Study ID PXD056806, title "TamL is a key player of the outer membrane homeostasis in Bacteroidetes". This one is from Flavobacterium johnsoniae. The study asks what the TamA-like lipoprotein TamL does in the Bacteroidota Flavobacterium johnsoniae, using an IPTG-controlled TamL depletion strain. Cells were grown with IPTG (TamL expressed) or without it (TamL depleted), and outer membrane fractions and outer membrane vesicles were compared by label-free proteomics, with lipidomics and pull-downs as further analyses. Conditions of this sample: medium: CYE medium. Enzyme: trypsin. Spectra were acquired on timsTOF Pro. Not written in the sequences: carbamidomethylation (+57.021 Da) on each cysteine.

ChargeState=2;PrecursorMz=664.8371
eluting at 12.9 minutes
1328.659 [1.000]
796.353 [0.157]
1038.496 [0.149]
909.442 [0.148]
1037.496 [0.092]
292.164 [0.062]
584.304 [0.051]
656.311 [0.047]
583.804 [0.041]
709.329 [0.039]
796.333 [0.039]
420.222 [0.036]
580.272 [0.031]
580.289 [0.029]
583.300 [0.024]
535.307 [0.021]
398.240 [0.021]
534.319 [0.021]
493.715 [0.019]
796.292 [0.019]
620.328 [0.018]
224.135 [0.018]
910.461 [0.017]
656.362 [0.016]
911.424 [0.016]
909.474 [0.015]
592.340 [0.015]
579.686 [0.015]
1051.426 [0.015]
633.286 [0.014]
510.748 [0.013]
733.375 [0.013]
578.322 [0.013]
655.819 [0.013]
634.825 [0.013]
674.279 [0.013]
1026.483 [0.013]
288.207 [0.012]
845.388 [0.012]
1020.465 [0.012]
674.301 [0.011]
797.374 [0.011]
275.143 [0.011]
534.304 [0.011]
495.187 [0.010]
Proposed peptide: YKQLSENYQR - very high
Monoisotopic mass: 1327.6521 Da | Error: +5.7 ppm | Matched intensity: 71% | Backbone bonds with an ion: 7 of 9 | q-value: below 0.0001 | Source protein: Cobalt-zinc-cadmium resistance protein CzcA (SAMN05444388_1253, A0A1M6Y2J2) | Protein positions: 1368-1377 | Protein's organism: Flavobacterium johnsoniae | Neutral mass: 1327.660 Da | Residues whose order the peaks leave open: N7-Y8, Q9-R10
Ions assigned: 275.143 b2-NH3+, 292.164 b2+, 420.222 b3+, 580.289 y4+, 583.300 y9++, 655.819 p-H2O++, 656.311 p-NH3++, 709.329 y5+, 796.353 y6+, 909.442 y7+, 1020.465 y8-NH3+, 1026.483 b8+, 1037.496 y8+, 1328.659 p+